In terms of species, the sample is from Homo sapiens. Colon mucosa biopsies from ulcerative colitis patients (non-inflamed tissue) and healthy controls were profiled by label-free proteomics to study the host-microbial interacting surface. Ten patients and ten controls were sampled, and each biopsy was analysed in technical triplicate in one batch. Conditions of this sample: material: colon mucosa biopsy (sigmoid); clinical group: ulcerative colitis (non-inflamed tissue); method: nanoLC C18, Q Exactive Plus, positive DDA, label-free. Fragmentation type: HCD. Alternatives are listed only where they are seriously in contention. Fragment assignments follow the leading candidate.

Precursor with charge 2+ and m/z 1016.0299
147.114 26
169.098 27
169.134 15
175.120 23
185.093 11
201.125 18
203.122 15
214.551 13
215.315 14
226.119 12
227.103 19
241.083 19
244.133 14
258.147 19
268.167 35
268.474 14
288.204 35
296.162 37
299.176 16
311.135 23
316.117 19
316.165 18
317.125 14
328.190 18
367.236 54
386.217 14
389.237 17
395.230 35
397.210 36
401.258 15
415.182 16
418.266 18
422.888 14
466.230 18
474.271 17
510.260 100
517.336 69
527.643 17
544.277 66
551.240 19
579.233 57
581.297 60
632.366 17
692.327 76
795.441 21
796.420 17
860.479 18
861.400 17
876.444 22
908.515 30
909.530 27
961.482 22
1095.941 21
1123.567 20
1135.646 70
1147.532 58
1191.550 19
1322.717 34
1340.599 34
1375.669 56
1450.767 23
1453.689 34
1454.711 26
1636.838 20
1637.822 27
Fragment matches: 147.114 y(1) +K, 517.336 y(4) +KLE, 632.366 y(5) +D, 908.515 y(7) +LY, 1135.646 y(9) +NI, 1450.767 y(11) +EW, 1636.838 y(13) +DA, 296.162 b(3) +[Gln->pyro-Glu]-QAI, 395.230 b(4) +V, 510.260 b(5) +D, 581.297 b(6) +A, 258.147 y(2)-H2O, 692.327 b(7)-H2O, 268.167 a(3), 367.236 a(4), 316.117 DAE internal, 328.190 IVD internal, 415.182 VDAE internal
Likeliest peptide: [Gln->pyro-Glu]-QAIVDAEWNILYDKLEK
Estimated probability: 99%
PTMs: cyclisation to pyroglutamate on the N-terminus | Formula: C94H143N21O29 | Precursor error: +4.5 ppm | Backbone bonds with an ion: 9 of 16 | Species: Homo sapiens | Precursor neutral mass: 2030.045 Da